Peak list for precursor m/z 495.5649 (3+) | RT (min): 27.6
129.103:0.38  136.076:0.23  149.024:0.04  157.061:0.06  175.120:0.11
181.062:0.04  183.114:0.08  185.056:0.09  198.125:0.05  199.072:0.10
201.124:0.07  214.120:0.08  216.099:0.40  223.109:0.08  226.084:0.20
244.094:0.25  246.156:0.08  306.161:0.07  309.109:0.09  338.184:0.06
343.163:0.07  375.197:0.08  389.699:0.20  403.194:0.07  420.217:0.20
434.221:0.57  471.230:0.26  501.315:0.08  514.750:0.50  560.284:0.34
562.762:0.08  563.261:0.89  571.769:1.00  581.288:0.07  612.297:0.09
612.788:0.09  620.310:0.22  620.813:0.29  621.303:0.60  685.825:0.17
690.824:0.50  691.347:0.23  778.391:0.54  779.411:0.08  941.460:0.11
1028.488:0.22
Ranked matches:
#1 NEVNSYSKEGAMR, 0.99
PTMs: none
Precursor error: +0.2 ppm
Matched intensity: 66%
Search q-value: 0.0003
Measured neutral mass: 1483.673 Da
Residues the ladder does not order: S7-K8, G10-A11
Identified fragments: y1 = 175.120, y2 = 306.161, y4 = 434.221, y5 = 563.261, y7 = 778.391, y7^2 = 389.699, y8 = 941.460, y8^2 = 471.230, y9 = 1028.488, y9^2 = 514.750, y10^2 = 571.769, y11^2 = 621.303, y12^2 = 685.825, b2 = 244.094, b3 = 343.163, y10-18^2 = 562.762, y11-18^2 = 612.297, y11-17^2 = 612.788, b2-18 = 226.084, a2 = 216.099, internal VN = 214.120, imm. Y = 136.076

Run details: Proteins were digested with trypsin. Precursors were fragmented using HCD; instrument: Q Exactive.